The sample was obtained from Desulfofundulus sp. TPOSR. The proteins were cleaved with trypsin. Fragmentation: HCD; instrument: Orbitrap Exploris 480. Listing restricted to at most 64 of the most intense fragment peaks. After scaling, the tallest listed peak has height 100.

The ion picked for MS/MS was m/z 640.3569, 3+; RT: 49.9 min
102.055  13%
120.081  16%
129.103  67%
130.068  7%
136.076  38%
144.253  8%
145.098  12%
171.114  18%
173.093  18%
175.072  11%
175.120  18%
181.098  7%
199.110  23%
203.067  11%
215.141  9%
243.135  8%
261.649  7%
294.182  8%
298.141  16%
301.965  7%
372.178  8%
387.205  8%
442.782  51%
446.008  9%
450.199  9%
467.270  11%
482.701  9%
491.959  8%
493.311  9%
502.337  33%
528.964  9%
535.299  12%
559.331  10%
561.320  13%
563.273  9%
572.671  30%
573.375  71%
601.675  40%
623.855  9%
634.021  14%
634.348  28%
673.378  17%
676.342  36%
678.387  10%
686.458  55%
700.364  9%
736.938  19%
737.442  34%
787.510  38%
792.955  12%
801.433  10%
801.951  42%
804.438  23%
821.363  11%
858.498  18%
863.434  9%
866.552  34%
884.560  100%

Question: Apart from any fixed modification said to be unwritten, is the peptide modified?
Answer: No, nothing to report.

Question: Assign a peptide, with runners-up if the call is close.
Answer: ATYNLEELTPTLATLLR
Probability correct: 0.99
Alternative assignments: none in contention

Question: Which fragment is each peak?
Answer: E immonium 102.055 | Y immonium 136.076 | a2 145.098 | internal TP-CO 171.114 | b2 173.093 | y1 175.120 | internal TP-H2O 181.098 | internal TP 199.110 | internal LT 215.141 | internal LE 243.135 | internal LEE 372.178 | y8(2+) 442.782 | b4 450.199 | y9(2+) 493.311 | y4 502.337 | y5 573.375 | parent-H2O(3+) 634.348 | y6 686.458 | y7 787.510 | b7 821.363 | y8-H2O 866.552 | y8 884.560